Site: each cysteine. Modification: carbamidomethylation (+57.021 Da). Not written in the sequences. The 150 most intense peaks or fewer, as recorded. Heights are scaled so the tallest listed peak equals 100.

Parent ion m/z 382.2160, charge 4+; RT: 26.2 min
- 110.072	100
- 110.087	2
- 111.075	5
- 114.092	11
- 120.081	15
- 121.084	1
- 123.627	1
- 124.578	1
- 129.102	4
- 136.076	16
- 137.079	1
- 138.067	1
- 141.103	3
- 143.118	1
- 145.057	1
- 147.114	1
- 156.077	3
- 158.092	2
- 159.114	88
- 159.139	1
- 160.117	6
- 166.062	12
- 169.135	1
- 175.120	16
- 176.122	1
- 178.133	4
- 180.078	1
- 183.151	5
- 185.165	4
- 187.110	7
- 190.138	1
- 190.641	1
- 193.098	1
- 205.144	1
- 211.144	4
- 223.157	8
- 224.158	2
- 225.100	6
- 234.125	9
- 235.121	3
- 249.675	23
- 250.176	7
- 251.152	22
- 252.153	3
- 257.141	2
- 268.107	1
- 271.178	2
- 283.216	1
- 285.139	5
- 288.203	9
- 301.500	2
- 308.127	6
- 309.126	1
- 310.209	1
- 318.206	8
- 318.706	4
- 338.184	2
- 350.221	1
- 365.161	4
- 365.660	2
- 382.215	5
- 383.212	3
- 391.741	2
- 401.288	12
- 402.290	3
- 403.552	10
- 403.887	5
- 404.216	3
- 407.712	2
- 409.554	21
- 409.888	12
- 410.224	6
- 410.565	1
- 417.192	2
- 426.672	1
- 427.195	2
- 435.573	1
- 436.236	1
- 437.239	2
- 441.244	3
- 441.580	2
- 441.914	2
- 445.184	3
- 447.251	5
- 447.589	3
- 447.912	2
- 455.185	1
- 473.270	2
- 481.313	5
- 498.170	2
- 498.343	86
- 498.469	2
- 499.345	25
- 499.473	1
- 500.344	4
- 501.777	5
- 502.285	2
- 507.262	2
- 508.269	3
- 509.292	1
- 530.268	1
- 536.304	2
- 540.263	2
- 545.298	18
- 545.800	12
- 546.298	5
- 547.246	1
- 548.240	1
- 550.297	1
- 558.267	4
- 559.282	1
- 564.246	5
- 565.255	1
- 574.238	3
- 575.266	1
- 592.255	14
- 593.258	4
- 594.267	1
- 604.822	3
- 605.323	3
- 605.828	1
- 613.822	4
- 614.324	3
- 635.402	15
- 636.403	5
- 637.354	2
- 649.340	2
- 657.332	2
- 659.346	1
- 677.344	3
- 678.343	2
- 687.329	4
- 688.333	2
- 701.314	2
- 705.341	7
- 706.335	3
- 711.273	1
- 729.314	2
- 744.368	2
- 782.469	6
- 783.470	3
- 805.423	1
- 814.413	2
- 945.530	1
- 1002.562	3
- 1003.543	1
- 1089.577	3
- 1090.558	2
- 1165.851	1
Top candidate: SVLHSGYFHPLLR (prob. 0.99)
PTMs: none
Calculated mass: 1524.8201 Da
Precursor mass error: +9.7 ppm
Matched intensity: 74%
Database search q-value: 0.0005
Species: Homo sapiens
Neutral mass: 1524.835 Da
Peptide ends: one end was not made by the enzyme
Order taken from the database: S1-V2
Assignments: 110.07 imm(H), 111.08 imm(H) isotope, 120.08 imm(F), 121.08 imm(F) isotope, 136.08 imm(Y), 137.08 imm(Y) isotope, 158.09 y1-NH3, 159.11 a2, 160.12 a2 isotope, 175.12 y1, 176.12 y1 isotope, 183.15 internal PL-CO, 187.11 b2, 211.14 internal PL, 223.16 internal LH-CO, 224.16 internal LH-CO isotope, 225.10 internal HS, 235.12 internal HP, 249.68 y4++, 250.18 y4++ isotope, 251.15 internal LH, 252.15 internal LH isotope, 271.18 y2-NH3, 288.20 y2, 308.13 internal SGY, 318.21 y5++, 318.71 y5++ isotope, 338.18 internal LHS, 350.22 internal VLH, 382.22 p++++, 391.74 y6++, 401.29 y3, 402.29 y3 isotope, 409.55 y10+++, 409.89 y10+++ isotope, 410.22 y10+++ 2nd isotope, 445.18 internal HSGY, 447.25 y11+++, 447.59 y11+++ isotope, 473.27 y7++, 481.31 y4-NH3, 498.34 y4, 499.35 y4 isotope, 500.34 y4 2nd isotope, 501.78 y8++, 545.30 y9++, 545.80 y9++ isotope, 546.30 y9++ 2nd isotope, 604.82 y10-H2O++, 605.32 y10-H2O++ isotope, 605.83 y10-H2O++ 2nd isotope, 613.82 y10++, 614.32 y10++ isotope, 635.40 y5, 636.40 y5 isotope, 744.37 b7, 782.47 y6, 783.47 y6 isotope, 945.53 y7, 1002.56 y8, 1089.58 y9

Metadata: Organism(s): Homo sapiens. Protein digestion was performed with trypsin. MS/MS on Q Exactive HF, fragmentation by HCD.